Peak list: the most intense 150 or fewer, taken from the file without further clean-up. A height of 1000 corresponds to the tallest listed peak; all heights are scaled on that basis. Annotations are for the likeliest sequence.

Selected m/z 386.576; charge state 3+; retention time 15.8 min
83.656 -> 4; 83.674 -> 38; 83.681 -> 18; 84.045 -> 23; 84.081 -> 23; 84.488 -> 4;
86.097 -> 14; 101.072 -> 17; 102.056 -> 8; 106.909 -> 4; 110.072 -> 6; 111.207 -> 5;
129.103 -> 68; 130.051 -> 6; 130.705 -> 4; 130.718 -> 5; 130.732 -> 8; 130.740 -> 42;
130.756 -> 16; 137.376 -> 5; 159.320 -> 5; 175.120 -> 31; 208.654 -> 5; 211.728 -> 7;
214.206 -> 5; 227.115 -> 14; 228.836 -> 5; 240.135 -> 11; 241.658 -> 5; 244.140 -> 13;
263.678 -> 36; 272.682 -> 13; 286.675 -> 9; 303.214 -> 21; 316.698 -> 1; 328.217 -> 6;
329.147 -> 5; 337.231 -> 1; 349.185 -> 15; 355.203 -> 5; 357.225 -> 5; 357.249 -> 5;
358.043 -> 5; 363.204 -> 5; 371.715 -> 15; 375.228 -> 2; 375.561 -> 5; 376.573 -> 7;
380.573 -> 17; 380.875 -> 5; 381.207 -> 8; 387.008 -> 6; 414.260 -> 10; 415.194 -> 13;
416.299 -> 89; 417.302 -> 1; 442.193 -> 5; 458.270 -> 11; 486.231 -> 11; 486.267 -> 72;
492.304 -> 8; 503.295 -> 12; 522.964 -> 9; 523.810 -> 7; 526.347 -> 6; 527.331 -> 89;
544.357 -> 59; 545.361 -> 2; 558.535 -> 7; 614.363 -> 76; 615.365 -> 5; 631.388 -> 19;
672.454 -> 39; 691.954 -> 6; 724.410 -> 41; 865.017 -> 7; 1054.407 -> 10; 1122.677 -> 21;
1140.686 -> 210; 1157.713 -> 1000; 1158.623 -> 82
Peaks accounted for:
* 175.120 = y1 +R
* 303.214 = y2 +K
* 416.299 = y3 +L
* 208.654 = y3++
* 544.357 = y4 +Q
* 272.682 = y4++
* 672.454 = y5 +K
* 244.140 = b2 +SR
* 357.225 = b3 +I
* 486.267 = b4 +E
* 614.363 = b5 +K
* 371.715 = b6++ +Q
* 492.304 = b8++ +LK
* 526.347 = y4-H2O
* 527.331 = y4-NH3
* 328.217 = y5-NH3++
* 227.115 = b2-NH3
* 724.410 = b6-H2O
* 363.204 = b6-NH3++
* 458.270 = a4
* 380.573 = precursor-H2O+++
* 1157.713 = precursor
* 84.045 = E-H2O immonium
* 84.081 = K-NH3 immonium
* 86.097 = L/I immonium
* 101.072 = Q immonium
* 102.056 = E immonium
* 417.302 = y3 13C
* 545.361 = y4 13C
* 615.365 = b5 13C
Peptide: SRIEKQLKR 0.99
Mods: none
Cleavages seen: 7 of 8
Observed mass: 1156.706 Da

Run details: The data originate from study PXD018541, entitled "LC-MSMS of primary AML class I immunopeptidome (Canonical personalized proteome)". The biological source of the sample is Homo sapiens. Sample conditions: material: xenograft tumor from NSG mouse; clinical group: acute myeloid leukemia; extract: MHC class I peptides. Peptides analyzed as is, no protease digest. Instrument | Q Exactive HF.